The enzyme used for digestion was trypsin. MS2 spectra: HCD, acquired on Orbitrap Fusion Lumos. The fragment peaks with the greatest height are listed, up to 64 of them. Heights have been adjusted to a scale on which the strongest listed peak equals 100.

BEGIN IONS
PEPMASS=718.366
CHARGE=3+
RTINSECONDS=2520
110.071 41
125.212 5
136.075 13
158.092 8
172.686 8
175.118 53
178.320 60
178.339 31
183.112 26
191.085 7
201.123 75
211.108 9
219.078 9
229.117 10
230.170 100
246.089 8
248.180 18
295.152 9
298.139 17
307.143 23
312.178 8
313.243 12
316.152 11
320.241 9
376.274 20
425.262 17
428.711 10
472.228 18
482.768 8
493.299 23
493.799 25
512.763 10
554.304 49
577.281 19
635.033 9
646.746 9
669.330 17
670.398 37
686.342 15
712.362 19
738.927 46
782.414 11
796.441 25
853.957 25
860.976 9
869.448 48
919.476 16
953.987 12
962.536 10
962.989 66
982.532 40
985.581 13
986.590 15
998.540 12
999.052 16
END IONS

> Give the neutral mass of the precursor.
Computed: 2152.076 Da. Method: (m/z − 1.00728) × 3.

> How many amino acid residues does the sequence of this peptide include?
16 residues.

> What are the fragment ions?
175.12: y1 +R | 312.18: y2 +H | 425.26: y3 +L | 554.30: y4 +E | 669.33: y5 +D | 782.41: y6 +L | 869.45: y7 +S | 982.53: y8 +L | 670.40: y9(2+) +K(+229.16) | 738.93: y10(2+) +H | 796.44: y11(2+) +D | 853.96: y12(2+) +D | 919.48: y13(2+) +M | 962.99: y14(2+) +S | 229.12: b2 +EV | 316.15: b3 +S | 686.34: b10(2+) | 158.09: y1-NH3 | 295.15: y2-NH3 | 482.77: y8-H2O(2+) | 953.99: y14-H2O(2+) | 211.11: b2-H2O | 298.14: b3-H2O | 577.28: b8-H2O(2+) | 201.12: a2 | 712.36: precursor-H2O(3+) | 191.09: int. SM-CO | 219.08: int. SM | 110.07: H immonium | 230.17: intact tag

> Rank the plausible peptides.
EVSMDDHK(+229.16)LSLDELHR, probability 0.99

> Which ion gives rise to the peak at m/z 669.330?
m/z 669.330 is identified as y5, representing the last 5 residues (DELHR), charge 1+.

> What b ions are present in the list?
b2, b3 and b10.

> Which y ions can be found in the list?
y1, y2, y3, y4, y5, y6, y7, y8, y9, y10, y11, y12, y13 and y14.

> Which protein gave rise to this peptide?
Sodium/potassium-transporting ATPase subunit alpha-1 (ATP1A1, P05023), residues 38 to 53.